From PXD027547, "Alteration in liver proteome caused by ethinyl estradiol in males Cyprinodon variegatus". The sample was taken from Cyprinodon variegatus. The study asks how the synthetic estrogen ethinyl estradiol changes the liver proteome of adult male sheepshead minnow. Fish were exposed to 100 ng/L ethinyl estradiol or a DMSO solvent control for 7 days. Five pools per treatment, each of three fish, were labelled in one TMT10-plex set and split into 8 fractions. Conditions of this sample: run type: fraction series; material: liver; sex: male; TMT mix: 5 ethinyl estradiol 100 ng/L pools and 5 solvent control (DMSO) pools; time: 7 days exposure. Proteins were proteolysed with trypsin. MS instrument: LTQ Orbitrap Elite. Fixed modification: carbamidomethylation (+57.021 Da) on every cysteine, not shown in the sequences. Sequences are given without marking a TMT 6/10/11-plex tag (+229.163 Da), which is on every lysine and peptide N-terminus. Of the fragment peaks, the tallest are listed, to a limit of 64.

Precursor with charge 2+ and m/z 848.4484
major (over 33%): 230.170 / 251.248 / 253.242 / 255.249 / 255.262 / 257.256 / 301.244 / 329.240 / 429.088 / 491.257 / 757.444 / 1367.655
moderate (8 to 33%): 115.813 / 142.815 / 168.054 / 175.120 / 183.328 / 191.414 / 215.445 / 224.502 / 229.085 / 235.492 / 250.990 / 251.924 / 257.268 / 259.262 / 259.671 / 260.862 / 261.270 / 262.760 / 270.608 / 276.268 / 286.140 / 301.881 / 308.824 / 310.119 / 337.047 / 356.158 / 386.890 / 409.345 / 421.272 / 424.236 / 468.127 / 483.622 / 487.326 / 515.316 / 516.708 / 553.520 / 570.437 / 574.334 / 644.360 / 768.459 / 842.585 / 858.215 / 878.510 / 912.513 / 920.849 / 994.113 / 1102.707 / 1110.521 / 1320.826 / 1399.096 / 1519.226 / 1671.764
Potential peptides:
* VWELYIGDTQSR, 99%
Molecular formula: C74[13C]4H119N18[15N]O23 | Calculated mass: 1694.8831 Da | Intensity explained: 28% | Backbone bonds with an ion: 6 of 11 | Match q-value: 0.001 | Protein: Glycine N-methyltransferase (A0A3Q2CRK8) | Organism: Cyprinodon variegatus | Measured neutral mass: 1694.882 Da
Assigned peaks:
175.120	y1
491.257	y4
1367.655	y11
329.240	b1
515.316	b2
644.360	b3
757.444	b4
301.244	a1
487.326	a2
286.140	int IGD
230.170	intact tag